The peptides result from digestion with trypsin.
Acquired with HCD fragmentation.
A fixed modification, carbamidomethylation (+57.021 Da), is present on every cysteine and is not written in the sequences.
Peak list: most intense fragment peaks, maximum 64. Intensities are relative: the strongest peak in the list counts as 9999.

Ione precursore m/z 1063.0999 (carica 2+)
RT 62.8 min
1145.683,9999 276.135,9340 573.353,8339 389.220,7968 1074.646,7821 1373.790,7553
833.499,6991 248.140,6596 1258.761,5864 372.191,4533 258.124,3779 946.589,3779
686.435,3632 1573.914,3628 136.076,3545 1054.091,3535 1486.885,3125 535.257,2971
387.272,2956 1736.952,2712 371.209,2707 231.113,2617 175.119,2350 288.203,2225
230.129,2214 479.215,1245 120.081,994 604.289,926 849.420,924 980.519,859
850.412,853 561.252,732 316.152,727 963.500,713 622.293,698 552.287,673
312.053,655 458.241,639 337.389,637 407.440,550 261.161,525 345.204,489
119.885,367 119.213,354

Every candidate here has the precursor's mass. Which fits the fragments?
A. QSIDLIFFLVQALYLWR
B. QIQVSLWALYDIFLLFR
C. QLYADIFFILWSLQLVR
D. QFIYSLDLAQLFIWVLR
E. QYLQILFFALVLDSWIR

Answer D: QFIYSLDLAQLFIWVLR. Series b and y, matched ions: 1 for A, 1 for B, 2 for C, 17 for D and 2 for E.

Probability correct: 0.99
Matched peaks: 120.081 [immonium F], 136.076 [immonium Y], 175.119 [y1], 248.140 [a2], 258.124 [b2-H2O], 261.161 [internal FI], 276.135 [b2], 288.203 [y2], 316.152 [internal SLD], 371.209 [b3-H2O], 372.191 [b3-NH3], 387.272 [y3], 389.220 [b3], 479.215 [internal YSLD], 535.257 [b4-NH3], 552.287 [b4], 573.353 [y4], 622.293 [b5-NH3], 686.435 [y5], 833.499 [y6], 849.420 [b7-H2O], 946.589 [y7], 980.519 [b8], 1054.091 [prec-H2O²⁺], 1074.646 [y8], 1145.683 [y9], 1258.761 [y10], 1373.790 [y11], 1486.885 [y12], 1573.914 [y13]